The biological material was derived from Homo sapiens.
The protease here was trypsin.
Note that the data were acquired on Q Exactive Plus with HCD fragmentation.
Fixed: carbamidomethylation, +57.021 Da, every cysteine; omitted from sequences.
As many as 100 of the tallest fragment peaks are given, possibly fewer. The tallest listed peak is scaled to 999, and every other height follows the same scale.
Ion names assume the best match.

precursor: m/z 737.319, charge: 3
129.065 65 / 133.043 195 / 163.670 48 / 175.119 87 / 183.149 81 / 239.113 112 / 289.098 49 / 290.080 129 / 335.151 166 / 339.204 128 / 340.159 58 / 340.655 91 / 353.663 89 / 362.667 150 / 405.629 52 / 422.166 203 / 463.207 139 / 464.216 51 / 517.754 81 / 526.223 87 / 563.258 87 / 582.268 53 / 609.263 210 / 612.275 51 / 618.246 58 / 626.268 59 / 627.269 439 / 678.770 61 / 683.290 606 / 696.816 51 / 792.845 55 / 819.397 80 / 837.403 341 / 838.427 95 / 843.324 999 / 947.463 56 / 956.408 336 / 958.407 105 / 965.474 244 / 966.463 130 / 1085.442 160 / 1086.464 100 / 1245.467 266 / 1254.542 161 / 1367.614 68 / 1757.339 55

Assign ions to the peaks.
  133.043 imm. C(cam)
  175.119 y1
  239.113 b2
  289.098 int. QC
  290.080 int. CE
  335.151 y2
  339.204 int. PLQ
  340.159 b3
  353.663 b7-18^2
  362.667 b7^2
  422.166 y6^2
  463.207 y3
  526.223 b5
  563.258 b10^2
  609.263 b6-18
  626.268 y4
  627.269 b6
  678.770 y10-17^2
  683.290 y5
  792.845 b14^2
  819.397 b8-18
  837.403 b8
  843.324 y6
  947.463 b9-18
  956.408 y7
  965.474 b9
  1085.442 y8
  1245.467 y9
  1254.542 b11
  1367.614 b12

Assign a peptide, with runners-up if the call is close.
THTGETPLQCEICGYQCR
Confidence: 0.99
Also possible: none found

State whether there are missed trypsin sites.
It has none.

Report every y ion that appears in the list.
y1, y2, y3, y4, y5, y6, y7, y8 and y9.